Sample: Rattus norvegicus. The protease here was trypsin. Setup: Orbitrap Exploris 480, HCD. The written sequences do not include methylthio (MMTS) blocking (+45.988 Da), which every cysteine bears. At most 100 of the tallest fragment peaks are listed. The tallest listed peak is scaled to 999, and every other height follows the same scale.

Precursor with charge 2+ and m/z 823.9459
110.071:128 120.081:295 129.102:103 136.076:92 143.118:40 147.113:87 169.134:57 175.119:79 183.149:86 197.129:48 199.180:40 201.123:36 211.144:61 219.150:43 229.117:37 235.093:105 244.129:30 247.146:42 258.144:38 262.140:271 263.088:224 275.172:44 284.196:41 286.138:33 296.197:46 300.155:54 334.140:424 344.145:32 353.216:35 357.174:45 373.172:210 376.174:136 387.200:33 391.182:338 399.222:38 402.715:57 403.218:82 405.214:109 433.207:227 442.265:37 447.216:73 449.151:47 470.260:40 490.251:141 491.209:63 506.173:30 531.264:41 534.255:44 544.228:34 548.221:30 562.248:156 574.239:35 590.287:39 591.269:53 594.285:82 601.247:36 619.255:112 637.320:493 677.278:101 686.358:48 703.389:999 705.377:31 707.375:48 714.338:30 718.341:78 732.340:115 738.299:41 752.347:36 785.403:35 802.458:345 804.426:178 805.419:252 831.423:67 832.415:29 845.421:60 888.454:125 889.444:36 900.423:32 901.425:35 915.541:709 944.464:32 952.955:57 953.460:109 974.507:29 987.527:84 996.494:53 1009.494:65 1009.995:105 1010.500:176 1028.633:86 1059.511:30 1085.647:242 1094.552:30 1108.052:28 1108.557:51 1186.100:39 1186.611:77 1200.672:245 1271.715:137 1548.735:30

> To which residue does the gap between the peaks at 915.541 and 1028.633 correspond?
The spacing of 113.092 matches leucine or isoleucine (L/I), whose residue mass is 113.084.

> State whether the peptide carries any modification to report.
Negative.

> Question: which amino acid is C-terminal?
Arginine (R).

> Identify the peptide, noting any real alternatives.
LCLADGILVPGGFGIR
Estimated confidence: 0.99
Next best: none

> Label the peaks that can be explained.
immonium F = 120.081, internal-VP-CO = 169.134, y1 = 175.119, internal-VP = 197.129, a2 = 235.093, b2 = 263.088, internal-GIL = 284.196, internal-DGI = 286.138, internal-LAD = 300.155, internal-LADG = 357.174, b3 = 376.174, internal-DGIL = 399.222, b4 = 447.216, internal-CLAD = 449.151, b5-H2O = 544.228, b6-H2O = 601.247, b6 = 619.255, y7-NH3 = 686.358, y7 = 703.389, b7-H2O = 714.338, b7 = 732.340, y8 = 802.458, b8 = 845.421, y9 = 915.541, y10 = 1028.633, y11 = 1085.647, y12 = 1200.672, y13 = 1271.715